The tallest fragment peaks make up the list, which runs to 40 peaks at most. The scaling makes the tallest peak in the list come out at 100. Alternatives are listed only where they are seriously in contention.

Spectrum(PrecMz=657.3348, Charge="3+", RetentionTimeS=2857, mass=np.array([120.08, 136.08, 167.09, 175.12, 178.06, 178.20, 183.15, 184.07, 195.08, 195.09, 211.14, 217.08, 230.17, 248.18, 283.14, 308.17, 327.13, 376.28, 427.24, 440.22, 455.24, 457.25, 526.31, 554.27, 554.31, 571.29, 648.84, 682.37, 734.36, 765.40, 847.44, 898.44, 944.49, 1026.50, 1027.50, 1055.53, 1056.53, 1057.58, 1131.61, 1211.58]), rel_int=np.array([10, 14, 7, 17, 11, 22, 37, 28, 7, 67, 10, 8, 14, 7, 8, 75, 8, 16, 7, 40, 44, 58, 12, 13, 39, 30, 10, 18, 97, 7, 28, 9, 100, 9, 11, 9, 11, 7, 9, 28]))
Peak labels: y1 175.12, y4 457.25, y5 571.29, y6 734.36, y7 847.44, y8 944.49, b2 195.09, b3 308.17, b4 455.24, b5 554.31, b6 682.37, b8 898.44, b9 1026.50, y4-NH3 440.22, y5-NH3 554.27, y9-NH3 1055.53, b7-H2O 765.40, a2 167.09, a4 427.24, a5 526.31, internal PI-CO 183.15, internal PI 211.14, internal TD 217.08, internal PGQ 283.14, immonium F 120.08, immonium Y 136.08, b9 iso1 1027.50, y9-NH3 iso1 1056.53
Proposed peptide: GHIFVQTDQPIYNPGQR, confident, 99%
Molecular formula: C88H132N26O26 | Precursor error: +1.0 ppm | Cleavages seen: 12 of 16 | Stretches of unproven order: G1-H2, T7-D8, P14-Q16

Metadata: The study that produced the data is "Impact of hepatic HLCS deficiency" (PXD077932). The sample was obtained from Mus musculus. Peptides were produced with trypsin as the protease. For these measurements the instrument was Orbitrap Fusion Lumos and fragmentation was done by HCD.